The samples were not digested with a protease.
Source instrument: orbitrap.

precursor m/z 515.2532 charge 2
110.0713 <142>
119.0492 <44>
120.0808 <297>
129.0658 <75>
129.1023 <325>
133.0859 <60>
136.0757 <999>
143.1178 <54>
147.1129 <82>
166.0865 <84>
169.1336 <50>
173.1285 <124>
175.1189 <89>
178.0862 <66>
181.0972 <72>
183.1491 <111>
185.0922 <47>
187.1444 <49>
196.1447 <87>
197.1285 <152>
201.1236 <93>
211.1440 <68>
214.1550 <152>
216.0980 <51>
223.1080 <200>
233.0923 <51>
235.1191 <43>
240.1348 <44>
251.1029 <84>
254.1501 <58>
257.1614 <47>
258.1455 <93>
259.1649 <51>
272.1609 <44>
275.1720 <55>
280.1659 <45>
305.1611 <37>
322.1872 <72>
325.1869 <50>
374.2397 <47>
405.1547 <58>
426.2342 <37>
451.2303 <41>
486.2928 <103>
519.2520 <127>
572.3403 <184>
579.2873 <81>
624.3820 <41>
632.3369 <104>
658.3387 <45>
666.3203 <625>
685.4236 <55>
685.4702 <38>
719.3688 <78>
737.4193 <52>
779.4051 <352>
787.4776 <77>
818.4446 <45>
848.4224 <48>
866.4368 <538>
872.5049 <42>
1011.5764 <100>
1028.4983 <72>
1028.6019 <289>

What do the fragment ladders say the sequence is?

Precursor: m/z 515.2532; charge: 2+; neutral mass: 1028.492 Da.

y fragments, read from the C-terminus, starting with one water and one proton (19.018):
y1 166.0865: +147.0687 = F
y2 322.1872: +156.1007 = R
y3 451.2303: +129.0431 = E
y5 666.3203: +215.0900 = tentatively N + T, or Q + S, order unknown
y6 779.4051: +113.0848 = L/I
y7 866.4368: +87.0317 = S
Gap between the last y ion and the whole peptide (MH+): 163.06 = Y

What the steps support is YSL[gap 215.0900]ERF; they leave the rest open. L is written for L/I.

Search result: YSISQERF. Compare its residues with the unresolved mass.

Gap 215.0900 -> SQ (215.091)
Peptide mass: 1028.493 Da (calculated).

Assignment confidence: 0.99
Marked peaks: 120.0808 is Imm-F | 136.0757 is Imm-Y | 166.0865 is y1 | 173.1285 is int(SI-28) | 201.1236 is int(SI) | 216.0980 is int(SQ) | 223.1080 is a2 | 233.0923 is b2-18 | 251.1029 is b2 | 305.1611 is y2-17 | 322.1872 is y2 | 451.2303 is y3 | 666.3203 is y5 | 779.4051 is y6 | 848.4224 is y7-18 | 866.4368 is y7